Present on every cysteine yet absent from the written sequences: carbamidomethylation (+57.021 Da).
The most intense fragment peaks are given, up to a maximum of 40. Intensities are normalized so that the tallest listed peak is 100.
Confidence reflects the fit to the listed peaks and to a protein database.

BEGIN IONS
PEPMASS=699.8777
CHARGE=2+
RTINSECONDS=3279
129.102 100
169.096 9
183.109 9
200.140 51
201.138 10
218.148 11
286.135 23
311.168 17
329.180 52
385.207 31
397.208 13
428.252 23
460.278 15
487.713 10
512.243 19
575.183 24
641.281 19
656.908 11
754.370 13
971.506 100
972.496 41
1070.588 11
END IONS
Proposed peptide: AKEVPALDDELAK
Confidence in the match: 90%
Alternative assignments: n/a
Modifications: none; Backbone bonds with an ion: 5 of 12; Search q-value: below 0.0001; Order taken from the database: A1-K2, P5-D9, E10-L11, A12-K13
Labelled peaks: y1-H2O at 129.102; y9 at 971.506; b3 at 329.180; b2 at 200.140; b4 at 428.252; internal-PALDDE at 641.281; b3-H2O at 311.168; y4 at 460.278; internal-EVPA at 397.208; y10 at 1070.588; y2 at 218.148; b2-NH3 at 183.109; internal-PA at 169.096

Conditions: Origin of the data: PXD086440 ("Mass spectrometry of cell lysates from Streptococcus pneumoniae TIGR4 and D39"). The study's record names Streptococcus pneumoniae TIGR4 and Streptococcus pneumoniae D39. Sample conditions: strain: D39; genotype: wild type; material: cell lysate; extract: size-exclusion fractions 4-5, >10 kDa, SDS-PAGE band. The sample was digested using trypsin. Data were collected on Q Exactive HF.